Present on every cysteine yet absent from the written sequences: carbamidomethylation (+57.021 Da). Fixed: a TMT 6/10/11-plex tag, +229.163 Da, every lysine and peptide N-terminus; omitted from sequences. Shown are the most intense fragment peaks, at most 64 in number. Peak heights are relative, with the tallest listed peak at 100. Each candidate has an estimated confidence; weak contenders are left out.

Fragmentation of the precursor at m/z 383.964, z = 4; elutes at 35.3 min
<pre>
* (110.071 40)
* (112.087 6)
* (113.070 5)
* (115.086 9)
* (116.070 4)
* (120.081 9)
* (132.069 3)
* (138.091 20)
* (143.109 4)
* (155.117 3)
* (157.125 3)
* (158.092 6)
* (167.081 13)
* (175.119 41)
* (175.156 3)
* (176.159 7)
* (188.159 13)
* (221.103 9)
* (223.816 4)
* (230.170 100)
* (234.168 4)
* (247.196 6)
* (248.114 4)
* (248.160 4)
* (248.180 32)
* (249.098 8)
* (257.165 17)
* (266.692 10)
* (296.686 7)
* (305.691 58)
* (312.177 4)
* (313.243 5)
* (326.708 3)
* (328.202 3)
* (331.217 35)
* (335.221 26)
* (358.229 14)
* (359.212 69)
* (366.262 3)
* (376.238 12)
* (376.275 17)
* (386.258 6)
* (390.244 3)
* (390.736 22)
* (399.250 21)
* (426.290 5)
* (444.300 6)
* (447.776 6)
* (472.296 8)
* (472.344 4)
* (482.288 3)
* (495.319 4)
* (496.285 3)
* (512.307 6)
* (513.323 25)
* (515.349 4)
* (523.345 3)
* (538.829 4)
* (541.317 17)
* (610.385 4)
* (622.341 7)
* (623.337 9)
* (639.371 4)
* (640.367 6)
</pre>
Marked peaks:
ion	m/z
imm H	110.071
imm R-NH3	112.087
y1-NH3+	158.092
y1+	175.119
y3+++	223.816
tag ion	230.170
y2++	266.692
y3-NH3++	326.708
a1+	331.217
y3++	335.221
b1+	359.212
y4-NH3++	390.736
y4++	399.250
a2+	444.300
y5++	447.776
b2+	472.296
y6-H3PO4++	482.288
y2-NH3+	515.349
y7-H3PO4++	538.829
b3-H3PO4+	541.317
Hits:
  ELS(ph)PQHKR (prob. 99%)
PTMs: phosphorylation on S3; Matched intensity: 52%; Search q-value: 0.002; Residues the ladder does not order: none

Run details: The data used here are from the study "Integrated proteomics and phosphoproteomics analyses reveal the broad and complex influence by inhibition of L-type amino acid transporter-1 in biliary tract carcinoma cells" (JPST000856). Taxon: Homo sapiens. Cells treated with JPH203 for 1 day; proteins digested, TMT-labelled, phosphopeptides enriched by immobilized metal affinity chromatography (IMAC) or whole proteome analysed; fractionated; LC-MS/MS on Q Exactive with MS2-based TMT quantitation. The sample: strain: KKU-100; material: biliary tract cancer cells; extract: IMAC phosphopeptide enrichment. Peptides were produced with trypsin as the protease. Acquired on Q Exactive.